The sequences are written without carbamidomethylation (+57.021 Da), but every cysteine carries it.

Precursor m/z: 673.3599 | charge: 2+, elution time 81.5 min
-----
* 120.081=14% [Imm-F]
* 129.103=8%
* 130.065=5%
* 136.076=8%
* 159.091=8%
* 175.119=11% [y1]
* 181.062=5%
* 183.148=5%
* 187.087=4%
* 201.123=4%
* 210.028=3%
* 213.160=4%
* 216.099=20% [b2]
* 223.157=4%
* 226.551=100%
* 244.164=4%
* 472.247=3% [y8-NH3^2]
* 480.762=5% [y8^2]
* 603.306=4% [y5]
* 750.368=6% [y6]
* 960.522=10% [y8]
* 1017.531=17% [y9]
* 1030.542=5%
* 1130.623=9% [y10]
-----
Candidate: SQLGPLFDVVDR
Est. probability: 99%
Close rivals: none close
Mods: none; Calculated monoisotopic mass: 1344.7038 Da; Share of listed intensity explained: 37%; Protein: Uncharacterized protein (FOMPIDRAFT_97285, S8ECV4); Residues: 882-893; Measured neutral mass: 1344.705 Da

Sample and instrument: Taxon: Fomitopsis pinicola. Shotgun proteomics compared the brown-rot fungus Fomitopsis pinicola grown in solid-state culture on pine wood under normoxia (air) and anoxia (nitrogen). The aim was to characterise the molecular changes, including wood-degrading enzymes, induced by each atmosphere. The peptides come from proteins digested with trypsin. Acquisition instrument: Orbitrap Exploris 480.